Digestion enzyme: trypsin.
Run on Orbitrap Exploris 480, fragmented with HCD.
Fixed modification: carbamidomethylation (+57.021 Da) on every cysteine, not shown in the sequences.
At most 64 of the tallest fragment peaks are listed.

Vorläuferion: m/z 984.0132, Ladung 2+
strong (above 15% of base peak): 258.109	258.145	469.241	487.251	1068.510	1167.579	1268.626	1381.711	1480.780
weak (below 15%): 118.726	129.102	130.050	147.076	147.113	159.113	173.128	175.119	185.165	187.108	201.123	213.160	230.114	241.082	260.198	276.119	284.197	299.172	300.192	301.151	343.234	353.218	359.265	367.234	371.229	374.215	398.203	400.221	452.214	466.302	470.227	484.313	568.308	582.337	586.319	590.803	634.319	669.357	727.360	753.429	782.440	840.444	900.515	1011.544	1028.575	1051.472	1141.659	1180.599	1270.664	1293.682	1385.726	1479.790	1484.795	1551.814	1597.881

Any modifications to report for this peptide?
No, nothing to report.

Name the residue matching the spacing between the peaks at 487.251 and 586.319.
The spacing of 99.068 matches valine (V), whose residue mass is 99.068.

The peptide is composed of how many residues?
Its length is 18 residues.

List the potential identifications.
SVTQAVITVPAYFTDAQR
Confidence: very high, 99%

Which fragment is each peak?
- 175.12: y1
- 374.22: y3
- 1068.51: y9
- 1167.58: y10
- 1268.63: y11
- 1381.71: y12
- 1480.78: y13
- 1551.81: y14
- 840.44: y15^2
- 187.11: b2
- 487.25: b5
- 586.32: b6
- 398.20: b4-18
- 469.24: b5-18
- 470.23: b5-17
- 568.31: b6-18
- 782.44: b8-18
- 159.11: a2
- 173.13: internal-VT-28
- 185.17: internal-VI-28
- 201.12: internal-VT
- 213.16: internal-VI
- 230.11: internal-TQ
- 284.20: internal-AVI
- 299.17: internal-QAV
- 301.15: internal-TQA
- 400.22: internal-VTQA

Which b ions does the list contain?
b2, b5 and b6.

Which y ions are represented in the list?
y1, y3, y9, y10, y11, y12, y13, y14 and y15.

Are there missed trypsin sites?
Missed sites: 0.